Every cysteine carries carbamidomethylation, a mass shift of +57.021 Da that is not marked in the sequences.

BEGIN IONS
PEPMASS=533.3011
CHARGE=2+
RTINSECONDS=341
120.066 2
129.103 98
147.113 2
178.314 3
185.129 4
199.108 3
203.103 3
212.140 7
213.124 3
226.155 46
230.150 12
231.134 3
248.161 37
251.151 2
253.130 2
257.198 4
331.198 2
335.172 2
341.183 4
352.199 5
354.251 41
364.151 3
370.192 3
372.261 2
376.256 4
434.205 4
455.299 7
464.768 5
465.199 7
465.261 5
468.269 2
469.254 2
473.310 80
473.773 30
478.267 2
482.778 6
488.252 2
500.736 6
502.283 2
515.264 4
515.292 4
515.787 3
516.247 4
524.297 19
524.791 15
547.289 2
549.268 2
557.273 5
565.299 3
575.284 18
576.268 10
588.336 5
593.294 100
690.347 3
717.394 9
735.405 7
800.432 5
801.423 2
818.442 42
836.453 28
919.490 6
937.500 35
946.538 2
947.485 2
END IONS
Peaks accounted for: 593.294 = b5 | 473.310 = y4 | 226.155 = int. PK | 818.442 = b7 | 354.251 = int. PKK | 248.161 = y2 | 937.500 = y8 | 473.773 = b8(2+) | 836.453 = y7 | 524.297 = parent-18(2+) | 575.284 = b5-18 | 524.791 = parent-17(2+) | 230.150 = b2 | 576.268 = b5-17 | 717.394 = y6-18 | 735.405 = y6 | 212.140 = b2-18 | 455.299 = y4-18 | 465.199 = int. TTFD | 919.490 = y8-18 | 800.432 = b7-18 | 464.768 = b8-18(2+) | 465.261 = b8-17(2+) | 588.336 = y5 | 341.183 = int. DPK | 376.256 = y3 | 257.198 = int. KK | 213.124 = b2-17 | 231.134 = y2-17 | 565.299 = a5 | 690.347 = b6 | 364.151 = int. TFD | 203.103 = int. TT | 331.198 = b3 | 478.267 = b4 | 801.423 = b7-17 | 469.254 = y8(2+) | 120.066 = y1 | 488.252 = int. FDPK | 946.538 = b8
Best hit: KTTFDPKKT (99%)
Modifications: none
Molecular formula: C48H80N12O15
Mass error: +1.0 ppm
Explained intensity: 78%
Cleavages seen: 8 of 8
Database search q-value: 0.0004
Organism: Homo sapiens
Cleavage: one end was not made by the enzyme

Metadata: Taxonomy: Homo sapiens. Experimental condition: method: Orbitrap Fusion Lumos, chymotrypsin digest, EThcD. The enzyme used for digestion was chymotrypsin. The fragmentation method was HCD.